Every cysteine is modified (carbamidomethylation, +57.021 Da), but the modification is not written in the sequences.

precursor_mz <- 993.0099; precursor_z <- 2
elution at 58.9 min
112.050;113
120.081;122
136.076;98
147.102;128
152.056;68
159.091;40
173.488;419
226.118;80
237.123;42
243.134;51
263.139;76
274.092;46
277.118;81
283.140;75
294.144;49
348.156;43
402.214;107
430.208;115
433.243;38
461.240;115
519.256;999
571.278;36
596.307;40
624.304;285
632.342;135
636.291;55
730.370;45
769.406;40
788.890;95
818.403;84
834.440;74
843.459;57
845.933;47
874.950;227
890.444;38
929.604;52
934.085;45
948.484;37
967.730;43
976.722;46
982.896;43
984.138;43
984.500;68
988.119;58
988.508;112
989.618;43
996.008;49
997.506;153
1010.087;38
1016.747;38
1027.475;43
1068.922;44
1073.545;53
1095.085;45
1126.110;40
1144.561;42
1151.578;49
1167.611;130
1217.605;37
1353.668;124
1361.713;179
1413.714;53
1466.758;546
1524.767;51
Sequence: SPYLYPLYGLGELPQGFA, secure
Modifications: none; Formula: C97H137N19O26; Calculated monoisotopic mass: 1983.9982 Da; Intensity explained: 60%; Precursor neutral mass: 1984.005 Da; Order not shown by the fragments: S1-Y3, P6-L7, G9-L10, G11-E12, P14-Q15, F17-A18
Fragment assignments:
y2 +FA: 237.123
y3 +G: 294.144
y5 +PQ: 519.256
y6 +L: 632.342
y8 +GE: 818.403
y10 +GL: 988.508
y11 +Y: 1151.578
y13 +PL: 1361.713
y14 +Y: 1524.767
b3 +SPY: 348.156
b4 +L: 461.240
b5 +Y: 624.304
b7 +PL: 834.440
b8 +Y: 997.506
b10 +GL: 1167.611
b12 +GE: 1353.668
b13 +L: 1466.758
a4: 433.243
a5: 596.307
prec-17^2: 984.500
int. PQ: 226.118
int. EL: 243.134
int. PQG: 283.140
int. PQGF: 430.208
imm(F): 120.081
imm(Y): 136.076

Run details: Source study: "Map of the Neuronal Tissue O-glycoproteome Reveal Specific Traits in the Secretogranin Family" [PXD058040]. Sample organism: Homo sapiens. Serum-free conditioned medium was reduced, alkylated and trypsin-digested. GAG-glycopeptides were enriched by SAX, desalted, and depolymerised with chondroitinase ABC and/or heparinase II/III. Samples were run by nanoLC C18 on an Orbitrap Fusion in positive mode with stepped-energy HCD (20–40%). Sample details: strain: SH-SY5Y; material: conditioned culture medium (secretome); genotype: wild type; medium: serum-free RPMI. Proteins were proteolysed with trypsin. Instrument = Orbitrap Fusion; fragmentation = HCD.